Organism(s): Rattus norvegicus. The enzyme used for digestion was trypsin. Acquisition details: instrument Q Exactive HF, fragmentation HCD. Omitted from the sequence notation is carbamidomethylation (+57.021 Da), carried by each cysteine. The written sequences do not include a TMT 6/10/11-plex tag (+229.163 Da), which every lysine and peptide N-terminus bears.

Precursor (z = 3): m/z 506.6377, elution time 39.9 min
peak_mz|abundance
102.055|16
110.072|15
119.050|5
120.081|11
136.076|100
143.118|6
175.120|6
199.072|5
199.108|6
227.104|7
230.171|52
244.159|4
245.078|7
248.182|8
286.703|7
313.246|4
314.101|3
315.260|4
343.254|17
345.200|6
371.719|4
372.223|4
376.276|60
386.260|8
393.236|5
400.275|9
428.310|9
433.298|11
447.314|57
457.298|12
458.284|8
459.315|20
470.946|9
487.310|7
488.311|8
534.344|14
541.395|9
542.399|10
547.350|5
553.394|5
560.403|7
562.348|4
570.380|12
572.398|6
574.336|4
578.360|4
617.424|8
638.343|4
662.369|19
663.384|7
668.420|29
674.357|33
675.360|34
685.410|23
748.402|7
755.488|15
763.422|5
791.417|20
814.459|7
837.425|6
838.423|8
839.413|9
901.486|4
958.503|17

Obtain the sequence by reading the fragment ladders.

With a charge of 3+, the precursor at m/z 506.6377 amounts to 1516.891 Da as a neutral molecule.

The y ladder begins at 19.018 (water plus a proton) and is read from the C-terminus:
y1 376.276: +357.258 = K(+229.16)
y2 447.314: +71.038 = A
y3 560.403: +113.089 = L/I
y4 617.424: +57.021 = G
End of the y ladder to MH+: 900.47 = an unread stretch

b series, N-terminal end first, starting from the mass of a proton (1.007):
b2 400.275: +399.268 = a gap consistent with A + V, or G + L/I, after taking off the terminal +229.16
b3 457.298: +57.023 = G
b4 570.380: +113.082 = L/I
b5 685.410: +115.030 = D
b6 814.459: +129.049 = E
b7 901.486: +87.027 = S
b8 958.503: +57.017 = G
Subtracting water and the last b ion from MH+: 541.38 = an unread stretch

The steps fix [gap 399.268]GLDESGLAK, where a mass stands for residues that they leave open. Leu and Ile weigh the same, so both are written L.

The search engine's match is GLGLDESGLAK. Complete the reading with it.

The gap of 399.268 is [TMT6plex]-GL, calculated 399.268.
Its calculated mass is 1516.887 Da, and the precursor gives 1516.891.

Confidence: 98%
Annotated peaks:
y1	376.276
y2	447.314
y3	560.403
y4	617.424
b2	400.275
b3	457.298
b4	570.380
b5	685.410
b6	814.459
b7	901.486
b8	958.503
Imm-E	102.055
intact tag	230.171
Further peaks fit a co-eluting peptide: VVIVDPETGK (3+), giving b2 428.310, y2 433.298, y3 534.344, b3 541.395, y4 663.384, b5 755.488